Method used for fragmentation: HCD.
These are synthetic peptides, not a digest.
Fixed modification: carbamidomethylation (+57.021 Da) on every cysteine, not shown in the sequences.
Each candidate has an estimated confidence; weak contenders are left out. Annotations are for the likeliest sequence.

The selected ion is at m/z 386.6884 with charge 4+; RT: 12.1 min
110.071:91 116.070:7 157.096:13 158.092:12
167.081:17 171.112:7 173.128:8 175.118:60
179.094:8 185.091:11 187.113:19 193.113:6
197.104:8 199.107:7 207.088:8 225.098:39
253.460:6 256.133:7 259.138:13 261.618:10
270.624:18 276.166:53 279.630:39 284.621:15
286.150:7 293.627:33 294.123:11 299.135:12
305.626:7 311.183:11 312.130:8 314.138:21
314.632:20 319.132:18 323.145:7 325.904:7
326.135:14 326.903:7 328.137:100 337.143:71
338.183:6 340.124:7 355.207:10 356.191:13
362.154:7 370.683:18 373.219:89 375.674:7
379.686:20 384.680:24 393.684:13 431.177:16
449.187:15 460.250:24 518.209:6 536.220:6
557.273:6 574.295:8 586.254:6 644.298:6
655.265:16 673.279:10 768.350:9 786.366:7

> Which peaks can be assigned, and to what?
175.12 = y1 +R | 276.17 = y2 +T | 373.22 = y3 +P | 187.11 = y3^2 | 460.25 = y4 +S | 574.30 = y5 +N | 225.10 = b2 +HS | 362.15 = b3 +H | 449.19 = b4 +S | 293.63 = b5^2 +H | 673.28 = b6 +S | 337.14 = b6^2 | 786.37 = b7 +L | 393.68 = b7^2 | 158.09 = y1-17 | 259.14 = y2-17 | 355.21 = y3-18 | 356.19 = y3-17 | 644.30 = y6-17 | 370.68 = y7-18^2 | 207.09 = b2-18 | 431.18 = b4-18 | 284.62 = b5-18^2 | 655.27 = b6-18 | 328.14 = b6-18^2 | 768.35 = b7-18 | 384.68 = b7-18^2 | 197.10 = a2 | 157.10 = internal-PS-28 | 167.08 = internal-PS-18 | 171.11 = internal-PT-28 | 185.09 = internal-PS | 199.11 = internal-PT | 299.14 = internal-PSN | 312.13 = internal-SHS | 338.18 = internal-HSL | 110.07 = imm H

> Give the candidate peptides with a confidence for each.
HSHSHSLPSNSPTR 99%